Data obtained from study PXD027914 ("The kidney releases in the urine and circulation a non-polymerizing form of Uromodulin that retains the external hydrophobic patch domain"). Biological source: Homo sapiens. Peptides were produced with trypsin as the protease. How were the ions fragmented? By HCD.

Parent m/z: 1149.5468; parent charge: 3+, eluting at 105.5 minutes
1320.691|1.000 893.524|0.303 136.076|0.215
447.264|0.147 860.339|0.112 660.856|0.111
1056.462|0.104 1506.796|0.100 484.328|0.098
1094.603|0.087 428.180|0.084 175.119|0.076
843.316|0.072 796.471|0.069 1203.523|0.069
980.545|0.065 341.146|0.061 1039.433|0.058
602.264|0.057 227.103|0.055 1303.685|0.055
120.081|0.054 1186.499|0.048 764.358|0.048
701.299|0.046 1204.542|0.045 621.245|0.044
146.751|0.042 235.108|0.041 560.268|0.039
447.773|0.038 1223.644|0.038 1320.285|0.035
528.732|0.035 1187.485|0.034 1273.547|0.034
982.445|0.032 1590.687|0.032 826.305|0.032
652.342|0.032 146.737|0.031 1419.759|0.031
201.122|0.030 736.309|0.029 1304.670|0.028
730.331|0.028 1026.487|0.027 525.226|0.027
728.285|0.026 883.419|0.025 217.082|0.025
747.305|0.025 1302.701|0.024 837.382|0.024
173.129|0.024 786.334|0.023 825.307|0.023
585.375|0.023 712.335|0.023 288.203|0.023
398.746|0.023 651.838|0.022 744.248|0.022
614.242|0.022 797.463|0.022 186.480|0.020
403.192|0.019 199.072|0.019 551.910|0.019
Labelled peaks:
| m/z | ion |
|---|---|
| 1320.691 | y12 |
| 893.524 | y8 |
| 136.076 | Y immonium |
| 447.264 | y8^2+ |
| 860.339 | b8 |
| 660.856 | y12^2+ |
| 1056.462 | b10 |
| 1506.796 | y14 |
| 484.328 | y4 |
| 1094.603 | y10 |
| 428.180 | int. PENS |
| 175.119 | y1 |
| 843.316 | b8-NH3 |
| 796.471 | y7 |
| 1203.523 | b11 |
| 980.545 | y9 |
| 341.146 | int. PEN |
| 1039.433 | b10-NH3 |
| 227.103 | int. PE |
| 1303.685 | y12-NH3 |
| 120.081 | F immonium |
| 1186.499 | b11-NH3 |
| 235.108 | int. FS |
| 1223.644 | y11 |
| 1273.547 | b12-NH3 |
| 652.342 | y12-NH3^2+ |
| 1419.759 | y13 |
| 201.122 | b2 |
| 728.285 | b7-H2O |
| 217.082 | int. TD |
| 1302.701 | y12-H2O |
| 173.129 | a2 |
| 585.375 | y5 |
| 288.203 | y2 |
| 651.838 | y12-H2O^2+ |
| 614.242 | b6-H2O |
| 199.072 | int. TD-H2O |
Peptide call: VTDSNDNNPVFSESTYAVSVPENSPPNTPVIR (0.99)
Modified residues: none | Theoretical neutral mass: 3445.6274 Da | Share of listed intensity explained: 78% | Bonds covered: 16 of 31 | From protein: Protocadherin-19 (PCDH19, Q8TAB3) | Location: 228-259 | Precursor neutral mass: 3445.619 Da